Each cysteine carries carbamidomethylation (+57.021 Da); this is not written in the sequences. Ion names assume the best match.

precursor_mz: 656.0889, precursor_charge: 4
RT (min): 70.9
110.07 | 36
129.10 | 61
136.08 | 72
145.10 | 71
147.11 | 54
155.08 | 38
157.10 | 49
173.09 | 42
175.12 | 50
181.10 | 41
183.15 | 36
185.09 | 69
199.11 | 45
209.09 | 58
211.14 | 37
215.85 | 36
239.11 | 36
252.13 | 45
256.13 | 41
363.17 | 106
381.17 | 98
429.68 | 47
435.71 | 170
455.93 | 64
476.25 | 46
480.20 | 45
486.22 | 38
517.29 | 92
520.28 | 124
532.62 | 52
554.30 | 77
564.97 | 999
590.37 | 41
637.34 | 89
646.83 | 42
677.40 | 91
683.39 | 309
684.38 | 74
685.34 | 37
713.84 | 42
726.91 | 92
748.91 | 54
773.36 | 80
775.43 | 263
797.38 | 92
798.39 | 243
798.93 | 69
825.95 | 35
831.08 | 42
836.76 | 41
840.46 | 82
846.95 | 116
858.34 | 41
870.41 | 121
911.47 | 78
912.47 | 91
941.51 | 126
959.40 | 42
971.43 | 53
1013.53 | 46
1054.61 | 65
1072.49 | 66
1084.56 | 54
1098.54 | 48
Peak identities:
ion	m/z
y1	175.12
y5	590.37
y6	677.40
y7	840.46
y8	941.51
y9	1054.61
y12++	683.39
y12+++	455.93
y13++	726.91
y14++	775.43
y14+++	517.29
y15++	825.95
y20++	1098.54
y23+++	836.76
b2	211.14
b9	971.43
b9++	486.22
b10	1072.49
a2	183.15
Imm-Y	136.08
Assignment: IPSKDEDADTPSPTLLTYSSSLKR
Conf.: 99%
Mods: none
Elemental formula: C113H185N29O42
Monoisotopic mass: 2620.3232 Da
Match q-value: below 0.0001
Species: Mus musculus
Neutral mass: 2620.326 Da
Order not fixed by the main ion series: S3-K4, D5-D9, P13-L15, S20-K23

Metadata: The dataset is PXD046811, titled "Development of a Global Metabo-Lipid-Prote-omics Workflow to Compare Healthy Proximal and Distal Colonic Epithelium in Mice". Source species: Mus musculus. Conditions of this sample: genotype: wild type; health: healthy. Enzyme: trypsin. Note that the data were acquired on Q Exactive HF-X with HCD fragmentation.